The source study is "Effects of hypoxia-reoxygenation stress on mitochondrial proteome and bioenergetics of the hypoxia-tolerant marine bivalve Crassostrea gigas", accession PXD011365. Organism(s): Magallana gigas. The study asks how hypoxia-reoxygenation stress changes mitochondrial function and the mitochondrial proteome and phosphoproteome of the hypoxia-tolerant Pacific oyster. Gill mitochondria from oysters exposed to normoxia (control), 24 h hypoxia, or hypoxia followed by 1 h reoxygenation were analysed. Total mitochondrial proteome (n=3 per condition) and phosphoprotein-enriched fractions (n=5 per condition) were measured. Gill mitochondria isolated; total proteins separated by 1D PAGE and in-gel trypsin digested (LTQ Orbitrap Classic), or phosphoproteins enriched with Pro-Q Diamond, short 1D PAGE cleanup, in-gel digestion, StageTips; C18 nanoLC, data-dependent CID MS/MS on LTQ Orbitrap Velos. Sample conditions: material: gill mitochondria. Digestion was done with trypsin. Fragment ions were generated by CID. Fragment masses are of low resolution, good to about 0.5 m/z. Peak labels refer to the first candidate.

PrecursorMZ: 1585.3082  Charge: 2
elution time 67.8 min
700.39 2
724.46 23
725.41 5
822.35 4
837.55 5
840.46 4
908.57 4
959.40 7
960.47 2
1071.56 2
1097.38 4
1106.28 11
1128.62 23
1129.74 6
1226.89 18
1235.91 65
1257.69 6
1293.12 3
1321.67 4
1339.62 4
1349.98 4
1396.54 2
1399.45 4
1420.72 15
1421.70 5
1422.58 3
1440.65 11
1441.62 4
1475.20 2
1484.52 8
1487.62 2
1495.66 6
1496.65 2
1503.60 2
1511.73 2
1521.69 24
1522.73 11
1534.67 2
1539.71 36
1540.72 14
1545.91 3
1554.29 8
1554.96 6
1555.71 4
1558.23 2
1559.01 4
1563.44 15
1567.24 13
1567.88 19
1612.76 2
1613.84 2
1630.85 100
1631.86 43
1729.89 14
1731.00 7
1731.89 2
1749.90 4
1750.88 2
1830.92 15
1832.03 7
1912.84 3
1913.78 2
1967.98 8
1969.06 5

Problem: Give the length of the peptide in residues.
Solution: Residue count: 30.

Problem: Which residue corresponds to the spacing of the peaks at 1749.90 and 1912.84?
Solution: Gap of 162.94 observed, consistent with residue mass 163.06 for tyrosine (Y).

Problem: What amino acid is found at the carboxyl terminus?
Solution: R = arginine.

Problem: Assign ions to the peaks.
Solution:
ion	m/z
y6	724.46
y7	837.55
y8	908.57
y9	1071.56
y10	1128.62
y11	1257.69
y12	1420.72
y14	1630.85
y15	1729.89
y16	1830.92
y17	1967.98
y20 2+	1106.28
y23 2+	1235.91
y24 2+	1293.12
y28 2+	1484.52
b7	700.39
b10	959.40
b14	1339.62
b15	1440.65
b16	1539.71
b18	1749.90
b19	1912.84
y14-H2O	1612.76
y14-NH3	1613.84
y28-H2O 2+	1475.20
b14-H2O	1321.67
b16-H2O	1521.69
b18-H2O	1731.89
a16	1511.73
y6 M+1	725.41
b10 M+1	960.47
y10 M+1	1129.74
y12 M+1	1421.70
b15 M+1	1441.62
b16-H2O M+1	1522.73
b16 M+1	1540.72
y14 M+1	1631.86
y15 M+1	1731.00
b18 M+1	1750.88
y16 M+1	1832.03
b19 M+1	1913.78
y17 M+1	1969.06

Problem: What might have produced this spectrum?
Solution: TTGIVLDSGDGVSHTVPIYEGYALPHAIMR - 99%

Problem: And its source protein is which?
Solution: Actin (O17320), residues 149 to 178; number of other genes with the same peptide: 8.

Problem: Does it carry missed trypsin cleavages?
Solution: No missed sites.

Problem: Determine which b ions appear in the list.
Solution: b7, b10, b14, b15, b16, b18 and b19.

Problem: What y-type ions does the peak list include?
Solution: y6, y7, y8, y9, y10, y11, y12, y14, y15, y16, y17, y20, y23, y24 and y28.